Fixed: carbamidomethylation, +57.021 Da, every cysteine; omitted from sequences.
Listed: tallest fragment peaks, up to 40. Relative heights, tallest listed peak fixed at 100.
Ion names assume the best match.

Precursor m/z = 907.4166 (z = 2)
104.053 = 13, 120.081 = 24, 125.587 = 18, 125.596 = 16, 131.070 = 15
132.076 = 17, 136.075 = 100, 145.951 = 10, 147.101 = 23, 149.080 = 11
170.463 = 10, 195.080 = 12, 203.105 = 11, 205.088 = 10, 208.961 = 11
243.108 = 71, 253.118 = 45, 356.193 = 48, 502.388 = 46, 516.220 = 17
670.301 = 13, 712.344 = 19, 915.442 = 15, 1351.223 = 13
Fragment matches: 253.118 [y(2)+] | 243.108 [b(2)+] | 356.193 [b(3)+] | 516.220 [b(4)+] | 712.344 [b(6)+] | 104.053 [immonium M] | 120.081 [immonium F] | 136.075 [immonium Y]
Ranking:
- NQLCPVIEASFNGMYA (strong)
Modified residues: only the fixed ones
Molecular formula: C79H120N20O25S2
Monoisotopic mass: 1812.8175 Da
Precursor mass error: +0.6 ppm
Intensity explained: 57%
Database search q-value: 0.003
Protein match: BPI fold-containing family B member 1 (BPIFB1, Q8TDL5)
Protein's organism: Homo sapiens
Measured neutral mass: 1812.819 Da
Specificity: one end was not made by the enzyme
Residues whose order the peaks leave open: N1-Q2, P5-V6, I7-M14, Y15-A16

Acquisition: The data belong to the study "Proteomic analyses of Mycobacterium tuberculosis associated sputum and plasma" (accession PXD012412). Organisms in this study: Mycobacterium tuberculosis and Homo sapiens. The sample: extract: FASP tryptic digest. Protease for the digest: trypsin. Data were collected with HCD fragmentation on Q Exactive.